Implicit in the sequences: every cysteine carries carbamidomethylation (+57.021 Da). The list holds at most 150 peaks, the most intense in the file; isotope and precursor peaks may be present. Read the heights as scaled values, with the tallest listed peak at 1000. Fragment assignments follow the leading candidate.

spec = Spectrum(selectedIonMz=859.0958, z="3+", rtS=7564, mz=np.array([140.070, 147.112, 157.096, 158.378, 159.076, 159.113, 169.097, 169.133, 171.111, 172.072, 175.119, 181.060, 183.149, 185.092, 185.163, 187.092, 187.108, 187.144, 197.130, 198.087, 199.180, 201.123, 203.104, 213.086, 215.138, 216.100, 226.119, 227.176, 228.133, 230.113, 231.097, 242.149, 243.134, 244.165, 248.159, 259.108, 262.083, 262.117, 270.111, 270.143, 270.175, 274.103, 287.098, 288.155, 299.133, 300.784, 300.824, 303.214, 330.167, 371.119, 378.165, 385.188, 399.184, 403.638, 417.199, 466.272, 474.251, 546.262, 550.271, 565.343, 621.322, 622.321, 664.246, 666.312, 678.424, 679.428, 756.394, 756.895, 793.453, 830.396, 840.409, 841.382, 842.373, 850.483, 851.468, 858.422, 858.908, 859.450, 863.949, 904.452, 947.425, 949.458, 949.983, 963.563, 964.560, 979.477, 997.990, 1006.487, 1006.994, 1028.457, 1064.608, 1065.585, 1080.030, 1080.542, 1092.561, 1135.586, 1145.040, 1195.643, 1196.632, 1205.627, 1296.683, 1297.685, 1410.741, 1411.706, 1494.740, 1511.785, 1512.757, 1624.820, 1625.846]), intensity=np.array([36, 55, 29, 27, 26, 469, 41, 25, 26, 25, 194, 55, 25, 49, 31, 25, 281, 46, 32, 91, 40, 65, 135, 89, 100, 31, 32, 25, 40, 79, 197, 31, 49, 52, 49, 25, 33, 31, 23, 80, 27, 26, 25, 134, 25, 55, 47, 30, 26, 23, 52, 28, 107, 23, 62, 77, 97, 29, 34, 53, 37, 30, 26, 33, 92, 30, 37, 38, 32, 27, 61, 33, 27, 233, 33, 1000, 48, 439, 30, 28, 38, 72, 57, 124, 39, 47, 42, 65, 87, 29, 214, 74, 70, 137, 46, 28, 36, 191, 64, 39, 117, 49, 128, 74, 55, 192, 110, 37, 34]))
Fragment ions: 159.11 (a2) | 169.10 (b2-H2O) | 171.11 (int(LG)) | 172.07 (int(NG)) | 175.12 (y1) | 187.11 (b2) | 187.14 (int(TI-CO)) | 197.13 (int(TI-H2O)) | 201.12 (int(VT)) | 203.10 (int(TE-CO)) | 213.09 (int(TE-H2O)) | 215.14 (int(TI)) | 231.10 (int(TE)) | 262.12 (int(FN)) | 270.14 (b3-H2O) | 274.10 (int(GDT)) | 287.10 (int(NGD)) | 288.16 (b3) | 303.21 (y2) | 330.17 (int(VTE)) | 378.17 (int(TEF)) | 399.18 (b4-H2O) | 417.20 (b4) | 466.27 (y3) | 546.26 (b5-H2O) | 565.34 (y4) | 678.42 (y5) | 679.43 (y5 M+1) | 756.39 (y13++) | 756.90 (y13++ M+1) | 793.45 (y6) | 850.48 (y7) | 963.56 (y8) | 964.56 (y8 M+1) | 997.99 (y18-NH3++) | 1006.49 (y18++) | 1006.99 (y18++ M+1) | 1064.61 (y9) | 1080.03 (y19++) | 1195.64 (y10) | 1296.68 (y11) | 1297.69 (y11 M+1) | 1410.74 (y12) | 1494.74 (y13-NH3) | 1511.79 (y13)
Call: SVTEFNGDTITNTMTLGDIVYKR (almost certain)
Modifications: none
Elemental formula: C111H179N29O39S
Calculated monoisotopic mass: 2574.2636 Da
Mass error: +0.8 ppm
From protein: Fatty acid-binding protein, liver (Fabp1, P02692)
Measured neutral mass: 2574.266 Da
Order taken from the database: S1-V2, N6-I10

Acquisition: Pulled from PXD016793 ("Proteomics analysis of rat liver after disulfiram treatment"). This one is from Rattus norvegicus. Recorded for this sample: strain: Sprague-Dawley; material: liver; treatment: none (standard diet alone); dose: 0 mg/kg body weight; medium: standard diet; time: 12 weeks. Protease for the digest: trypsin. Setup: Q Exactive, HCD.